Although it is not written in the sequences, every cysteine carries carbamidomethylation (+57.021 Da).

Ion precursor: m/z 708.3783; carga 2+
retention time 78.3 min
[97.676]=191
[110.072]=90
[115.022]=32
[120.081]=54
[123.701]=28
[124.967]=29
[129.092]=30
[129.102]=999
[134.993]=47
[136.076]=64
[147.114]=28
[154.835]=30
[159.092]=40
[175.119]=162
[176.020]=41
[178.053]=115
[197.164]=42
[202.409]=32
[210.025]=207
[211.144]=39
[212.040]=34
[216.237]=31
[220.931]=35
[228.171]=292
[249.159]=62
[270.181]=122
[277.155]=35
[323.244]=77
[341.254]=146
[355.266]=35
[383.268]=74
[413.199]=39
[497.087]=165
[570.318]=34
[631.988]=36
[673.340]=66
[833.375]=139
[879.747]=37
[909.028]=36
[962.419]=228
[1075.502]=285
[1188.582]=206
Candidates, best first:
1. VKILECGPCALR (very strong)
Modifications: only the fixed ones; Intensity explained: 36%; Cleavages seen: 6 of 11; Protein match: Uncharacterized protein (LtaPh_2803300, A0A640KR55); Location: 15-26; Protein's organism: Leishmania tarentolae
Interpreted peaks: b2 228.171, y9 1075.502, y8 962.419, y10 1188.582, y1 175.119, b3 341.254, y7 833.375, b3-H2O 323.244, y6 673.340, b2-NH3 211.144

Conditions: The study's record names Leishmania tarentolae and Trypanosoma cruzi cruzi. Proteolysis was carried out with trypsin. MS instrument: Q Exactive | fragmentation: HCD.